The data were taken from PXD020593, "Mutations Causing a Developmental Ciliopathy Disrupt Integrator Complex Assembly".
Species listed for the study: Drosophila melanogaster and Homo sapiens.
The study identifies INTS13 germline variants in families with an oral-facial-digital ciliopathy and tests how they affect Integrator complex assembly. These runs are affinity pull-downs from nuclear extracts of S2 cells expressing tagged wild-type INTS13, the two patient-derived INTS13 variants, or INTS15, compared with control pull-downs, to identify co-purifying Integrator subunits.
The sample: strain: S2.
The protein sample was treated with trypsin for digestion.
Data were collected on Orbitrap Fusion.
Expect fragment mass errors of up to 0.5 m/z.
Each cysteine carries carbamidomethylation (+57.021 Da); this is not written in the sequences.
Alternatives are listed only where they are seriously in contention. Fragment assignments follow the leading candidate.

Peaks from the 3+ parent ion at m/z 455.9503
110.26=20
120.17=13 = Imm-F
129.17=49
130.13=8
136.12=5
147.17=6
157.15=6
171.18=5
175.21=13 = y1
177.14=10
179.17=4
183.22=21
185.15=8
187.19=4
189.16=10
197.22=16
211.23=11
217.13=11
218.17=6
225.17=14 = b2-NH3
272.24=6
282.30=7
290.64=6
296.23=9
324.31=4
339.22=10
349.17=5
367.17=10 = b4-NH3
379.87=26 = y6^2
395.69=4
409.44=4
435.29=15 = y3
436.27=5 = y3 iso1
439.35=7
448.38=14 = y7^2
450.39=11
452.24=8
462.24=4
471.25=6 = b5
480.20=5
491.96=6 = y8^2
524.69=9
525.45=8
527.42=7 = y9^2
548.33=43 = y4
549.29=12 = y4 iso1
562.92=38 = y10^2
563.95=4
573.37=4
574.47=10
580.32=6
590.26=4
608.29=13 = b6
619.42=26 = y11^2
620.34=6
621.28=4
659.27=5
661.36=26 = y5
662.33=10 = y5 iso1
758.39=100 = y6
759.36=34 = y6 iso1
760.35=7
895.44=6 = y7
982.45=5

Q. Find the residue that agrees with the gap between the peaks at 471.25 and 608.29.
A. The gap equals 137.04 and corresponds to histidine (H), which has a residue mass of 137.06.

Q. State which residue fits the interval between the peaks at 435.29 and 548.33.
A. Between the peaks lies a gap of 113.04, matching leucine or isoleucine (L/I), for which the residue mass is 113.08.

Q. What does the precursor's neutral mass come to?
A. 1364.829 Da; that is (m/z − 1.00728) times 3.

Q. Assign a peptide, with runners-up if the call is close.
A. KLAASHPLLFLR
Certainty: 99%

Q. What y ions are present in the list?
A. y1, y3, y4, y5, y6, y7, y8, y9, y10 and y11.

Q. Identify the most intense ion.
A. m/z 758.39 is labelled y6, which refers to the last 6 residues (PLLFLR), charge 1+.

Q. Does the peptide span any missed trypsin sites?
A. It contains 1, located after K1.